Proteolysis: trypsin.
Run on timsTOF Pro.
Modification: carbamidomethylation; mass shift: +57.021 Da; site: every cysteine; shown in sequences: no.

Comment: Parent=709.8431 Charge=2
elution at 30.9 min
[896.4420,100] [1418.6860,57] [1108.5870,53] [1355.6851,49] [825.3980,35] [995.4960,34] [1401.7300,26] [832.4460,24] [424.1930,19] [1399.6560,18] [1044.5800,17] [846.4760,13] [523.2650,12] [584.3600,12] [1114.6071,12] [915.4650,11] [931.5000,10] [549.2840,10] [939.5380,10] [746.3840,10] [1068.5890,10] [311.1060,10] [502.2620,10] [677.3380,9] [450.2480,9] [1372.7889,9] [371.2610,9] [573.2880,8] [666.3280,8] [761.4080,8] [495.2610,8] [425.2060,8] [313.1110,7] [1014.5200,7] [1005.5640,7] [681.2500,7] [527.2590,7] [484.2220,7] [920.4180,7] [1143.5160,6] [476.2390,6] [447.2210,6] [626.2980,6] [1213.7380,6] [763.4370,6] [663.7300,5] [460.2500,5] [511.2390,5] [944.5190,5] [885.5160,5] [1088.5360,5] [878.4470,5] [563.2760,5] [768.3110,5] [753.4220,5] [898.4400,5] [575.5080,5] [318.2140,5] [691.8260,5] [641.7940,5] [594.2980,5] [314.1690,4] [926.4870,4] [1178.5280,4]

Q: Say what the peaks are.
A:
- y4, 549.28
- y6, 825.40
- y7, 896.44
- y8, 995.50
- y9, 1108.59
- b2, 311.11
- b3, 424.19
- b4, 523.27
- b5, 594.30
- y8-CH4SO, 931.50
- parent, 1418.69

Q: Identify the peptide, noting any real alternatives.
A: {"YM(+15.99)LVAFENM(+15.99)LR": 0.99}